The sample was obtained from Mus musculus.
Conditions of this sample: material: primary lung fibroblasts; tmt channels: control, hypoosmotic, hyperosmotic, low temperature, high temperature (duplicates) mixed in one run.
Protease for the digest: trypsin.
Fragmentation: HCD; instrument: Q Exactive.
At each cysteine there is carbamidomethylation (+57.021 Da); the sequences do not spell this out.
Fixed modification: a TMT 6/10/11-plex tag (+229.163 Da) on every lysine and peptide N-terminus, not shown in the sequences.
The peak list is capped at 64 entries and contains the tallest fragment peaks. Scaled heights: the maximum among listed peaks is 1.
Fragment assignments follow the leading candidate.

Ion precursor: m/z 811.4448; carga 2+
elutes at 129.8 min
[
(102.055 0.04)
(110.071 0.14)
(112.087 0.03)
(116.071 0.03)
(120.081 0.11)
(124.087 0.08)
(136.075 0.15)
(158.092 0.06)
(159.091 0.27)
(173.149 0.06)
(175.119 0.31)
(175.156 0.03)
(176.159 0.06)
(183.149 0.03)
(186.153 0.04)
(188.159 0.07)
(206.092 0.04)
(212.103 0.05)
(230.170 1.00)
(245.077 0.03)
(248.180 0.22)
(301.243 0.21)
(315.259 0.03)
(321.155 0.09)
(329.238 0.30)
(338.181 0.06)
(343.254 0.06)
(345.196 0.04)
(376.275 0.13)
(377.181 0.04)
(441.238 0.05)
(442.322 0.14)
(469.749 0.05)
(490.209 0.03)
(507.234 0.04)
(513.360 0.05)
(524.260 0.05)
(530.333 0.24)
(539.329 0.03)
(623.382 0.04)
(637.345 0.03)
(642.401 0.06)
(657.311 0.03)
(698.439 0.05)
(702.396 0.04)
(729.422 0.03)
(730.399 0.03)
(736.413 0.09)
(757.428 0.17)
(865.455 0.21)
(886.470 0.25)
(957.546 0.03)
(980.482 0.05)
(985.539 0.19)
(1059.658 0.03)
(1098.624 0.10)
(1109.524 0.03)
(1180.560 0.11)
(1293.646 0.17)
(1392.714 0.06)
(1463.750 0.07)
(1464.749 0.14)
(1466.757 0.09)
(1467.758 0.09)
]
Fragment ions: y1 (175.119); y2 (338.181); y3 (524.260); y4 (637.345); y5 (736.413); y6 (865.455); y7 (980.482); y8 (1109.524); y9 (1180.560); y10 (1293.646); b1 (329.238); b2 (442.322); b3 (513.360); b4 (642.401); b5 (757.428); b6 (886.470); b7 (985.539); b8 (1098.624); y1-NH3 (158.092); y2-NH3 (321.155); y3-NH3 (507.234); a1 (301.243); a7 (957.546); int. ED (245.077); imm. E (102.055); imm. R-NH3 (112.087); imm. Y (136.075); imm. W (159.091); intact tag (230.170)
Call: VIAEDEVLWYR - very strong, 99%
Molecular formula: C73[13C]4H117N16[15N]O21; Bonds covered: 10 of 10; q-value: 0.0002; Species: Mus musculus